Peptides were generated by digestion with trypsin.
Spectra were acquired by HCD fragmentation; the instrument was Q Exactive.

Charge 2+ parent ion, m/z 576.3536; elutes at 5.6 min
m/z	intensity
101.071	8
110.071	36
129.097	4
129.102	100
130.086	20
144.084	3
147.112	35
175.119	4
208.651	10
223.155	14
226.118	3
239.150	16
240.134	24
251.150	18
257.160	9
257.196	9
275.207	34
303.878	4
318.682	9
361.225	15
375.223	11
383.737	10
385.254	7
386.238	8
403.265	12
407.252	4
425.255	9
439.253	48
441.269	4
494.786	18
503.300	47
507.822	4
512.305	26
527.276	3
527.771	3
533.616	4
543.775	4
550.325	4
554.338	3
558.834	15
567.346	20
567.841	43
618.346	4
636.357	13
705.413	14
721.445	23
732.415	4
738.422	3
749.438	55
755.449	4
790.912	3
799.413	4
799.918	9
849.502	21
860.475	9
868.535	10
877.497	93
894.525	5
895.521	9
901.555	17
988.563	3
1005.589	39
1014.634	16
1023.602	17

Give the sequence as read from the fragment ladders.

Since the precursor at m/z 576.3536 has charge 2+, its neutral mass is 1150.693 Da.

The y series is read from the C-terminus and starts from water plus a proton (19.018):
y1 147.112: +128.094 = K
y2 275.207: +128.095 = K
y3 403.265: +128.058 = Q
y(n) 901.555: +498.290 = residues left unassigned
y(n) 1014.634: +113.079 = L/I
How far from the last y ion to MH+? 137.07 = H

Series: b; read from: N-terminus; start: a proton (1.007):
b2 251.150: +250.143 = a gap, perhaps H + L/I
b3 407.252: +156.102 = R
b5 636.357: +229.105 = a gap, perhaps Q + T
b6 749.438: +113.081 = L/I
b7 877.497: +128.059 = Q
b8 1005.589: +128.092 = K
MH+ less water exceeds the last b ion by 128.10, corresponding to K

So far the sequence reads HLR[229.105 Da]LQKK, with masses in place of the unread parts. L stands for leucine or isoleucine, which have the same mass.

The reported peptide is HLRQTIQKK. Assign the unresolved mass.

229.105 Da is QT, whose residues add up to 229.106.
Peptide mass: 1150.693 Da (calculated).

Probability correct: 99%
Interpreted peaks:
mz,ion
101.071,Q immonium
110.071,H immonium
129.102,y1-H2O
130.086,y1-NH3
147.112,y1
223.155,a2
251.150,b2
257.160,int QK
257.196,y2-H2O
275.207,y2
318.682,b5^2
375.223,b6^2
385.254,y3-H2O
386.238,y3-NH3
403.265,y3
407.252,b3
439.253,b7^2
494.786,b8-NH3^2
503.300,b8^2
507.822,y8^2
567.346,parent-H2O^2
567.841,parent-NH3^2
618.346,b5-H2O
636.357,b5
721.445,a6
732.415,b6-NH3
749.438,b6
849.502,a7
860.475,b7-NH3
877.497,b7
901.555,y7
988.563,b8-NH3
1005.589,b8
1014.634,y8